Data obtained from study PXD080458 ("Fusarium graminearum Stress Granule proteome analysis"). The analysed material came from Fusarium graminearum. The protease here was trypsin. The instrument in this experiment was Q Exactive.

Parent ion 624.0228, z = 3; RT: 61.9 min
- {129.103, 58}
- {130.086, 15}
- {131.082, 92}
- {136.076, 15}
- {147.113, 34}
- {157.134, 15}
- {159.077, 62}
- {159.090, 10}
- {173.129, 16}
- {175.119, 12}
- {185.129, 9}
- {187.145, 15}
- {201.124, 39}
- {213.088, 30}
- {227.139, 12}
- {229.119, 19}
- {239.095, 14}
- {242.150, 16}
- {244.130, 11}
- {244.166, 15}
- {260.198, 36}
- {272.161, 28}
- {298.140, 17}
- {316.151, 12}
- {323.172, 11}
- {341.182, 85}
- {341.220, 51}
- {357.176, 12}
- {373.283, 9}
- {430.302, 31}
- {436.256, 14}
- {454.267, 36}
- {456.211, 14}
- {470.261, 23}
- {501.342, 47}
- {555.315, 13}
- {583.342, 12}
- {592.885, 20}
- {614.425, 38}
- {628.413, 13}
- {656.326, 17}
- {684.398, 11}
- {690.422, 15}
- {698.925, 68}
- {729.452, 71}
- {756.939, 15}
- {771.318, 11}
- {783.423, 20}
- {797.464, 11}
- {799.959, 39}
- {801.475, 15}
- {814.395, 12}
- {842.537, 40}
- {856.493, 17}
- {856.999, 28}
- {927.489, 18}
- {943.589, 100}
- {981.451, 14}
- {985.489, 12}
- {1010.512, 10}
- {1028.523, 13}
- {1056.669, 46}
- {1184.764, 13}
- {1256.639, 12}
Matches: {"SALSDPDKITLDIAGLIK": "99%"}
Precursor mass error: +0.4 ppm | Backbone bonds with an ion: 14 of 17 | Order not fixed by the main ion series: S1-A2, S4-D5, P6-D7
Peak assignments:
y1-18: 129.10
y1-17: 130.09
a2: 131.08
y1: 147.11
AL-28 internal: 157.13
b2: 159.08
LS-28 internal: 173.13
AL internal: 185.13
y3^2: 187.15
LS internal: 201.12
DP internal: 213.09
LD internal: 229.12
IAG internal: 242.15
DK internal: 244.13
a3: 244.17
y2: 260.20
b3: 272.16
LSD-18 internal: 298.14
LSD internal: 316.15
b4-18: 341.18
DIAG internal: 357.18
y3: 373.28
y4: 430.30
PDKI internal: 454.27
b5-18: 456.21
y5: 501.34
PDKIT internal: 555.32
y11^2: 592.89
y6: 614.43
y13^2: 698.93
y7: 729.45
y15^2: 799.96
b8: 814.40
y8: 842.54
y16^2: 856.49
y16^2 iso1: 857.00
b9: 927.49
y9: 943.59
b10-18: 1010.51
b10: 1028.52
y10: 1056.67
y11: 1184.76
b12: 1256.64